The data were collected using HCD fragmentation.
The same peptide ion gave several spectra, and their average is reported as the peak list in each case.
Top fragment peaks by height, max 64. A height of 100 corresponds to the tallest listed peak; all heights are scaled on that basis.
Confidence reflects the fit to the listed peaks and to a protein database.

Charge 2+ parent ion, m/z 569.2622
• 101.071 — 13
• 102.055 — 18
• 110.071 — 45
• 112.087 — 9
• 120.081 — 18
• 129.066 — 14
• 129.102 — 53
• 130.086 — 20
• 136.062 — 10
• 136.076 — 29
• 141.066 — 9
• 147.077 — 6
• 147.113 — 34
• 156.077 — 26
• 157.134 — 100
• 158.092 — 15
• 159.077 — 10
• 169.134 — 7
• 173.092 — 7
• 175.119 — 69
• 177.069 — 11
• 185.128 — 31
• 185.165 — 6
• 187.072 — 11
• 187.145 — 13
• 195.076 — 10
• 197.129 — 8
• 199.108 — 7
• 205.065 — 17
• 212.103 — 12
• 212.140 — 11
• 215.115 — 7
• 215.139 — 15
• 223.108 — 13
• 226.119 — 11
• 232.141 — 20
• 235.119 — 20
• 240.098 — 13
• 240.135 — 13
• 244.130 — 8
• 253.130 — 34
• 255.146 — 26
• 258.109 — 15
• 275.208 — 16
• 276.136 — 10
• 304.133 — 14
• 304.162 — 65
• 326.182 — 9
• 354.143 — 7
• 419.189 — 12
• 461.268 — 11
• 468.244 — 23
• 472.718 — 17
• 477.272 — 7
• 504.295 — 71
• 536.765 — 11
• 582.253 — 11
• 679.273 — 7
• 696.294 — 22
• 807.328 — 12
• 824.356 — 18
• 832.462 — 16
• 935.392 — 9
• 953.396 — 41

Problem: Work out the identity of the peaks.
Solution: {"175.119": "y1 +R", "304.162": "y2 +E", "419.189": "y3 +D", "582.253": "y4 +Y", "696.294": "y5 +N", "824.356": "y6 +Q", "953.396": "y7 +E", "185.128": "b2 +AI", "158.092": "y1-NH3", "679.273": "y5-NH3", "807.328": "y6-NH3", "935.392": "y7-H2O", "157.134": "a2", "101.071": "immonium Q", "102.055": "immonium E", "112.087": "immonium R-NH3", "136.076": "immonium Y"}

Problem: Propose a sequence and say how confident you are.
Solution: AIEQNYDER - very strong

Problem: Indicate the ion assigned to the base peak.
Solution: m/z 157.134 represents a2, namely the first 2 residues (AI), charge 1+, minus CO.